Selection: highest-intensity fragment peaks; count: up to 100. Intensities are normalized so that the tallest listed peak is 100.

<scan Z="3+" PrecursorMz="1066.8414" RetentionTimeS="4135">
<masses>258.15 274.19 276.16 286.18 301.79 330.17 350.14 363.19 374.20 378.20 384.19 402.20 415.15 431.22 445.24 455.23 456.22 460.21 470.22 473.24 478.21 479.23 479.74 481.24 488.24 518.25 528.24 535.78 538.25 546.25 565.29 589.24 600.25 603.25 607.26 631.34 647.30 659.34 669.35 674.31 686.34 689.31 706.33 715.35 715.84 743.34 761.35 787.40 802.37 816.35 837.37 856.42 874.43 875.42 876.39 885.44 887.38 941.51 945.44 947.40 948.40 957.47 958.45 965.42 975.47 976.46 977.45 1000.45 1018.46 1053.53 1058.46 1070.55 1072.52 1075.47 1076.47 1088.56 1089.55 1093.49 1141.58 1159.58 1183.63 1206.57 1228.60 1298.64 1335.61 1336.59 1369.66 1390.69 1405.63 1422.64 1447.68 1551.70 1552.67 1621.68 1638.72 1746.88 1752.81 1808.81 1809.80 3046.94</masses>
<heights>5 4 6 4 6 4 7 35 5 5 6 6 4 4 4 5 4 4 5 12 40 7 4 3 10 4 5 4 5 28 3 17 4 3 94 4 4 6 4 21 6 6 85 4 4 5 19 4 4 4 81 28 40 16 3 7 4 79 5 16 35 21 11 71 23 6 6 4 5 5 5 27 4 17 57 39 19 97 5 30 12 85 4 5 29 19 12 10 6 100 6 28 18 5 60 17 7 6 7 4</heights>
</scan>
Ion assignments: 276.16 = y2 +EK, 363.19 = y3 +S, 478.21 = y4 +D, 607.26 = y5 +E, 706.33 = y6 +V, 837.37 = y7 +M, 965.42 = y8 +Q, 1093.49 = y9 +Q, 1206.57 = y10 +I, 1335.61 = y11 +E, 1422.64 = y12 +S, 1551.70 = y13 +E, 1638.72 = y14 +S, 876.39 = y15++ +L, 1808.81 = y16 +G, 431.22 = b4, 546.25 = b5 +D, 674.31 = b6 +Q, 761.35 = b7 +S, 874.43 = b8 +I, 975.47 = b9 +T, 488.24 = b9++, 1088.56 = b10 +I, 1159.58 = b11 +A, 1390.69 = b14 +SGS, 1447.68 = b15 +G, 1053.53 = b21++, 258.15 = y2-H2O, 460.21 = y4-H2O, 589.24 = y5-H2O, 689.31 = y6-NH3, 947.40 = y8-H2O, 948.40 = y8-NH3, 1075.47 = y9-H2O, 1076.47 = y9-NH3, 538.25 = y9-H2O++, 1405.63 = y12-NH3, 1621.68 = y14-NH3, 528.24 = b5-H2O, 743.34 = b7-H2O, 856.42 = b8-H2O, 957.47 = b9-H2O, 958.45 = b9-NH3, 1070.55 = b10-H2O, 535.78 = b10-H2O++, 1141.58 = b11-H2O, 1228.60 = b12-H2O, 715.35 = b15-H2O++, 715.84 = b15-NH3++, 286.18 = TIA internal, 330.17 = LSE internal, 1809.80 = y16 isotope
Call: STNKDQSITIASGSGLSESEIQQMVEDSEK
Certainty: 0.99
Could also be: -
Elemental formula: C129H216N36O56S | Calculated monoisotopic mass: 3197.4882 Da | Share of listed intensity explained: 78% | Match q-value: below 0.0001 | From protein: Iron-sulfur cluster biogenesis chaperone, mitochondrial (SMACR_03781, A0A8S8ZHR6) | Protein positions: 530-559 | Organism: Sordaria macrospora | Neutral mass: 3197.502 Da | Order not shown by the fragments: S1-K4, S12-S14, E29-K30

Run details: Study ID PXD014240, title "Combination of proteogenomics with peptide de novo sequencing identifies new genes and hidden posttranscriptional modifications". Organism of origin: Sordaria macrospora. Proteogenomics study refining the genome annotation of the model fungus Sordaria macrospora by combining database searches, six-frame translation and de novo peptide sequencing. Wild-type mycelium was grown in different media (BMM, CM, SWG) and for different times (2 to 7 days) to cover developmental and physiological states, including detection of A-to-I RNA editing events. Recorded for this sample: strain: R19027 (wild type); genotype: wild type; genome: PRJNA391581; material: mycelium; time: 7 days; medium: BMM liquid medium; method: trypsin digestion, pH 8. Protease used: trypsin.